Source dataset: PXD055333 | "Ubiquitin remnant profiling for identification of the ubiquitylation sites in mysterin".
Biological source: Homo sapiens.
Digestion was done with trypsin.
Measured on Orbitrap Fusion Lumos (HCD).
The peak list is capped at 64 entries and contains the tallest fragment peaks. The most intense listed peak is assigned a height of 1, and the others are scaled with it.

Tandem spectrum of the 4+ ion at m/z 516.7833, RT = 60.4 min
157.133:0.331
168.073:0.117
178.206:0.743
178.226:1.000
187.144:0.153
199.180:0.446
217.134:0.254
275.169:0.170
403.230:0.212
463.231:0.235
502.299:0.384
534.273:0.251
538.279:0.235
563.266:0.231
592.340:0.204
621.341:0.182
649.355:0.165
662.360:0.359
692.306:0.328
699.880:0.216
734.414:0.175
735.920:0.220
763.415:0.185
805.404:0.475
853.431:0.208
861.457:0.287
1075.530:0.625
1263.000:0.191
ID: ITKPFFAAISDEK[GG]VQQK 90%
Modifications: a diglycine remnant of ubiquitin on K13
Elemental formula: C94H150N24O28
Mass error: -0.5 ppm
Share of listed intensity explained: 32%
Cleavages seen: 6 of 16
Source protein: HEAT repeat-containing protein 1 (HEATR1, Q9H583)
Protein positions: 1110-1126
Precursor neutral mass: 2063.104 Da
Residues whose order the peaks leave open: I1-K3, P4-F6, A7-I9, S10-K13, Q16-K17
Interpreted peaks: y8 = 1075.530; y4 = 502.299; y14 2+ = 861.457; int. PFFAA = 534.273; int. PFFA = 463.231; y8 2+ = 538.279; y3 = 403.230; b6 = 734.414; y2 = 275.169; a2 = 187.144